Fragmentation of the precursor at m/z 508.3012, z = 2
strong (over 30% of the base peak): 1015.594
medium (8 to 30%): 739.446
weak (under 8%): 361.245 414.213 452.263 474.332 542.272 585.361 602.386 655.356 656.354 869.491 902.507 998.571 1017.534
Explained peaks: 361.245 is y2 | 474.332 is y3 | 602.386 is y4 | 739.446 is y5 | 902.507 is y6 | 414.213 is b3 | 542.272 is b4 | 655.356 is b5 | 869.491 is b6 | 585.361 is y4-NH3 | 1015.594 is prec
Sequence: IYHQLK(hib)K - 0.90
Mods: hydroxyisobutyrylation on K6
Formula: C48H78N12O12
Theoretical neutral mass: 1014.5862 Da
Bonds covered: 6 of 6
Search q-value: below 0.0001
From protein: Valine--tRNA ligase (Vars1, Q9Z1Q9)
Precursor neutral mass: 1014.588 Da

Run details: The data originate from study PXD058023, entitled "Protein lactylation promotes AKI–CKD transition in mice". The sample analysed here came from Mus musculus. Digestion: trypsin. The experiment used timsTOF Pro as its mass spectrometer. Fragments with a clear isotope pattern were recalculated as singly charged ions.